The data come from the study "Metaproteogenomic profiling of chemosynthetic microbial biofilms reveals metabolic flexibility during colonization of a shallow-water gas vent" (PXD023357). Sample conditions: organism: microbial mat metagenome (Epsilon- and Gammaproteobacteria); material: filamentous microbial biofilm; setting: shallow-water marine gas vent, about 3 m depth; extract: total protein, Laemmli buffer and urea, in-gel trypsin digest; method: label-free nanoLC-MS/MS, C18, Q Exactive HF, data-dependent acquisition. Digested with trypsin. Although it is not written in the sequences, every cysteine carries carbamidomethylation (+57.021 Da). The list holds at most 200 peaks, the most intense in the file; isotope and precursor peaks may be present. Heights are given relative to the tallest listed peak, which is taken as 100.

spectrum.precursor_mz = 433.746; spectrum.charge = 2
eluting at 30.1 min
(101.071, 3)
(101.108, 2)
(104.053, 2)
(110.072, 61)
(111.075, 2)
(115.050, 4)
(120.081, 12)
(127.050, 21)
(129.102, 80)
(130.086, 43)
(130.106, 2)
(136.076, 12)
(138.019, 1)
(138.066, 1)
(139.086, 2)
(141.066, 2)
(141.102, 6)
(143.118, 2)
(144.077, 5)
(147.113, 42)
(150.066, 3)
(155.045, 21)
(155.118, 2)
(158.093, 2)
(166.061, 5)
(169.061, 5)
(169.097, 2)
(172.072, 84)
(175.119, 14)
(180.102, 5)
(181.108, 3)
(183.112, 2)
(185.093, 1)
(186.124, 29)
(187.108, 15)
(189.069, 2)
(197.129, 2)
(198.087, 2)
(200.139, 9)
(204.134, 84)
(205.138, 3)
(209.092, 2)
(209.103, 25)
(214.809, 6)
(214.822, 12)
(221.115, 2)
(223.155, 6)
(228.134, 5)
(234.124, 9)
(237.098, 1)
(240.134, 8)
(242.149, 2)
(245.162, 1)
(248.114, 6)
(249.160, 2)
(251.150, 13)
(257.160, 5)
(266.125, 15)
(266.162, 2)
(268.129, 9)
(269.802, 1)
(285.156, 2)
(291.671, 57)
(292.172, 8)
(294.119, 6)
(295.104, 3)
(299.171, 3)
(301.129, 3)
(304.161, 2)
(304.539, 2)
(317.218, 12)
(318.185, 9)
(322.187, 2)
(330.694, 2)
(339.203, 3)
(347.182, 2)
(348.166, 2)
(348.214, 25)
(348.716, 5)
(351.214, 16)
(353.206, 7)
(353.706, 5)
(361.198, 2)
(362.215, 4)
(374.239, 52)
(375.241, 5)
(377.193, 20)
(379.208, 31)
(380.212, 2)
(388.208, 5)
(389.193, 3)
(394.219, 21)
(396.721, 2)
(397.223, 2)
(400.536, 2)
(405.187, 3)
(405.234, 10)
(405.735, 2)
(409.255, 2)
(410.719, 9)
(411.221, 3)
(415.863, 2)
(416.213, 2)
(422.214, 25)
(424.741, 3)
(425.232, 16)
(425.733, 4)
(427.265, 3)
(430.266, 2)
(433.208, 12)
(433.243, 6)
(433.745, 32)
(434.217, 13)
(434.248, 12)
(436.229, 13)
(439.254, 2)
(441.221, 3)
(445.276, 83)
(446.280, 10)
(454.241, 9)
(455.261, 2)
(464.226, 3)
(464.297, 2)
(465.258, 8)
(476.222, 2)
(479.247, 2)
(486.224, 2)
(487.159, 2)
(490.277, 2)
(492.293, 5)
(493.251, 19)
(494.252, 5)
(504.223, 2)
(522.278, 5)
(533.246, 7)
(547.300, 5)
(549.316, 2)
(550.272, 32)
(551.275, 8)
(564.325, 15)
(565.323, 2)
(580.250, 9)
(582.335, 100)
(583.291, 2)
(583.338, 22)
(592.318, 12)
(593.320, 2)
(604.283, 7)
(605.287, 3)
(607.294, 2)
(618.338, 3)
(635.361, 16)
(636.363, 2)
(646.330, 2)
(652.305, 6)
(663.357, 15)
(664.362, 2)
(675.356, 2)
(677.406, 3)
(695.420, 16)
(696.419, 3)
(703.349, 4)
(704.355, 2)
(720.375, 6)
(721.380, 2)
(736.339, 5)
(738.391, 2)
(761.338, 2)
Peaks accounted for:
- y1 +K, 147.113
- y2 +G, 204.134
- y3 +I, 317.218
- y4 +G, 374.239
- y5 +A, 445.276
- y6 +H, 582.335
- y6²⁺, 291.671
- y7 +I, 695.420
- y7²⁺, 348.214
- y8²⁺ +N, 405.234
- b2 +GN, 172.072
- b3 +I, 285.156
- b4 +H, 422.214
- b5 +A, 493.251
- b6 +G, 550.272
- b7 +I, 663.357
- b8 +G, 720.375
- y1-H2O, 129.102
- y1-NH3, 130.086
- y2-H2O, 186.124
- y2-NH3, 187.108
- y8-NH3²⁺, 396.721
- b2-NH3, 155.045
- b3-NH3, 268.129
- b4-NH3, 405.187
- b5-NH3, 476.222
- b6-NH3, 533.246
- b7-NH3, 646.330
- b8-NH3, 703.349
- a2, 144.077
- a3, 257.160
- a4, 394.219
- a5, 465.258
- a6, 522.278
- a7, 635.361
- p-H2O²⁺, 424.741
- p-NH3²⁺, 425.232
- p²⁺, 433.745
- int HA-CO, 181.108
- int NI-CO, 200.139
- int HA, 209.103
- int IH-CO, 223.155
- int NI, 228.134
- int AGI, 242.149
- int IH, 251.150
- int HAG, 266.125
- int AGIG, 299.171
- int IHA, 322.187
- int IHAG, 379.208
- int NIHA, 436.229
- K immonium, 101.108
- H immonium, 110.072
- H immonium+i, 111.075
- y1-H2O+i, 130.106
- y2+i, 205.138
- y6²⁺+i, 292.172
- y7²⁺+i, 348.716
- y4+i, 375.241
- int IHAG+i, 380.212
- y8-NH3²⁺+i, 397.223
- y8²⁺+i, 405.735
- p-NH3²⁺+i, 425.733
- p²⁺+i, 434.248
- y5+i, 446.280
- b5+i, 494.252
- b6+i, 551.275
- y6+i, 583.338
- a7+i, 636.363
- b7+i, 664.362
- y7+i, 696.419
- b8-NH3+i, 704.355
- b8+i, 721.380
Potential peptides: {"GNIHAGIGK": 0.99}
PTMs: none
Molecular formula: C37H63N13O11
Theoretical neutral mass: 865.4770 Da
Intensity explained: 75%
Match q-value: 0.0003
Order taken from the database: none